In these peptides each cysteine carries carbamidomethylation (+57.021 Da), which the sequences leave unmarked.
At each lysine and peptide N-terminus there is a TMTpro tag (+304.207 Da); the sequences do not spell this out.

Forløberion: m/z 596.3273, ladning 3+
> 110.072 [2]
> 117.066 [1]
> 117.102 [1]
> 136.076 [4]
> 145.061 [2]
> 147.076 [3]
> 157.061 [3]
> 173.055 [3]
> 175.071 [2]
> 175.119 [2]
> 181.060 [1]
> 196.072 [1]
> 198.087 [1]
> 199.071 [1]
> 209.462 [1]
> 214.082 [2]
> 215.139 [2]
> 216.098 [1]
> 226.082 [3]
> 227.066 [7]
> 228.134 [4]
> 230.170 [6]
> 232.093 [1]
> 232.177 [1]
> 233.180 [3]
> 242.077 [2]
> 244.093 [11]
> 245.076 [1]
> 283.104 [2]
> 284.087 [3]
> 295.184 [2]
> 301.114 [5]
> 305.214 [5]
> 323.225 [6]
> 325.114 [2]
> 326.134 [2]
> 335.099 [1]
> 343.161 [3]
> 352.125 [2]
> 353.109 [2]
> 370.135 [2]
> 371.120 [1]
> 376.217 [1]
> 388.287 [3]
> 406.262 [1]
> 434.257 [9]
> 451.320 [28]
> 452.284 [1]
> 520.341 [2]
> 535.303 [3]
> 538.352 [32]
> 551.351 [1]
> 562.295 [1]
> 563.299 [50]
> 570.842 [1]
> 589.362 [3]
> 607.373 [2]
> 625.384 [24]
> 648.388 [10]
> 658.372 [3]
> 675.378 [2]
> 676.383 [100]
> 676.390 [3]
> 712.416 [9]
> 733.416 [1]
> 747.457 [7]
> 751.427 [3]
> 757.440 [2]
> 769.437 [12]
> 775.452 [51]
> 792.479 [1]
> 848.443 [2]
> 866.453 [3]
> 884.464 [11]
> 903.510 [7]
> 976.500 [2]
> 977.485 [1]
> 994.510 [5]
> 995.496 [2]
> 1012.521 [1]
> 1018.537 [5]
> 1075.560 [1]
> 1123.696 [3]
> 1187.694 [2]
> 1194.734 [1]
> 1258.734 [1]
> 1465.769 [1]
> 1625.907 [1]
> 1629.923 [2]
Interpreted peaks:
* 117.07 = int(GS-CO)
* 145.06 = int(GS)
* 147.08 = int(SS-CO)
* 157.06 = int(SS-H2O)
* 173.06 = int(DG)
* 175.07 = int(SS)
* 214.08 = int(GSS-H2O)
* 216.10 = int(QD-CO)
* 228.13 = int(VQ)
* 232.09 = int(GSS)
* 244.09 = int(QD)
* 301.11 = int(QDG)
* 305.21 = whole tag
* 343.16 = int(VQD)
* 376.22 = y5-H2O++
* 406.26 = a1
* 434.26 = b1
* 451.32 = y1
* 520.34 = y2-H2O
* 535.30 = a2
* 538.35 = y2
* 563.30 = b2
* 607.37 = y3-H2O
* 625.38 = y3
* 648.39 = a3
* 658.37 = b3-H2O
* 676.38 = b3
* 712.42 = y4
* 747.46 = a4
* 751.43 = y5-H2O
* 757.44 = b4-H2O
* 769.44 = y5
* 775.45 = b4
* 866.45 = y6-H2O
* 884.46 = y6
* 903.51 = b5
* 994.51 = y7-H2O
* 995.50 = y7-NH3
* 1012.52 = y7
* 1018.54 = b6
* 1075.56 = b7
Plausible peptides:
1) EELVQDGSSSK: 0.99
Formula: C63[13C]14H129N15[15N]4O28
Share of listed intensity explained: 81%
Cleavages seen: 10 of 10
Organism: Python bivittatus

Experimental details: Sample organism: Python bivittatus. Protease for the digest: trypsin. Acquired on Q Exactive HF-X. The peak lists were processed by MaxQuant, which moves fragments of known charge to their 1+ m/z.